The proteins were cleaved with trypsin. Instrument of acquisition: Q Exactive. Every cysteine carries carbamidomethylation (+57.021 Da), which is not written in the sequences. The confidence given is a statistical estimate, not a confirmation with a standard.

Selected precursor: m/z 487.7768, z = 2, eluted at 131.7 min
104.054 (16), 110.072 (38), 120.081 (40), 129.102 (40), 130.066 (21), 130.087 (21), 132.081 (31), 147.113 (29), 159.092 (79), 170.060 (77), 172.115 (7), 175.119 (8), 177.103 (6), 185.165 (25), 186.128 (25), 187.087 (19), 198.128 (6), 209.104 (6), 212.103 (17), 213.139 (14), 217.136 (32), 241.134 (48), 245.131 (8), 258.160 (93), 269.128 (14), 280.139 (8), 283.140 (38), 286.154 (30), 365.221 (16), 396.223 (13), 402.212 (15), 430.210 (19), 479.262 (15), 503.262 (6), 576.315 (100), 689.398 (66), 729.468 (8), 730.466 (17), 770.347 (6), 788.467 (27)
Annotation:
120.081 immonium F
129.102 y1-H2O
130.087 y1-NH3
147.113 y1
159.092 immonium W
212.103 int. PN
258.160 a2
283.140 int. PNA
286.154 b2
365.221 y3
396.223 int. LPNA
430.210 int. PNAF
479.262 y4
576.315 y5
689.398 y6
788.467 y7
Proposed sequence: WVLPNAFK, 99%
Modified residues: none | Error: +0.5 ppm | Share of listed intensity explained: 58% | Backbone bonds with an ion: 6 of 7 | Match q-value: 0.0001 | Order not shown by the fragments: A6-F7